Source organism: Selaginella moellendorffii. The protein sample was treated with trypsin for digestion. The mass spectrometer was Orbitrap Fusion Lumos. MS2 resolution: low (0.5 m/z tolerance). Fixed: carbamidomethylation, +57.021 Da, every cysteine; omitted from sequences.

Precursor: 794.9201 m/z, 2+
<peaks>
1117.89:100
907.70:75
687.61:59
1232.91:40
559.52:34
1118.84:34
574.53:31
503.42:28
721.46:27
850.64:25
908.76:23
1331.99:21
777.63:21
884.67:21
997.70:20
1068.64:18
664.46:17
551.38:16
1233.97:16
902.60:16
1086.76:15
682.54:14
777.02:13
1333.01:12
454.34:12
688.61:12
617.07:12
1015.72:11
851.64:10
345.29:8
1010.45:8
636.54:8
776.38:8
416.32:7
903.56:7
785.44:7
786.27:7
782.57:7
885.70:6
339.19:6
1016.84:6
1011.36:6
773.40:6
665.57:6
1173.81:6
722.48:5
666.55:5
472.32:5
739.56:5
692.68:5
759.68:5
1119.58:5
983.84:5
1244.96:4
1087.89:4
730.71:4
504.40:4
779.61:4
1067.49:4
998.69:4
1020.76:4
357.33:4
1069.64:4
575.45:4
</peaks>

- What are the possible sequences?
  EQVDPLGYLASAGIR (prob. 99%)

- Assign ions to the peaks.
  y11 at 1117.89 | y9 at 907.70 | y7 at 687.61 | y12 at 1232.91 | y11++ at 559.52 | y11 iso1 at 1118.84 | y6 at 574.53 | y5 at 503.42 | b7-H2O at 721.46 | y8 at 850.64 | y9 iso1 at 908.76 | y13 at 1331.99 | b8-H2O at 884.67 | b9-H2O at 997.70 | b10-H2O at 1068.64 | b6-H2O at 664.46 | b5-H2O at 551.38 | y12 iso1 at 1233.97 | b8 at 902.60 | b10 at 1086.76 | b6 at 682.54 | y13 iso1 at 1333.01 | b4-H2O at 454.34 | y7 iso1 at 688.61 | y12++ at 617.07 | b9 at 1015.72 | y8 iso1 at 851.64 | y3 at 345.29 | y4 at 416.32 | b8 iso1 at 903.56 | b9 iso1 at 1016.84 | b11 at 1173.81 | b4 at 472.32 | b7 at 739.56 | b10 iso1 at 1087.89 | y14++ at 730.71 | y5 iso1 at 504.40 | y10 at 1020.76 | b3 at 357.33 | y6 iso1 at 575.45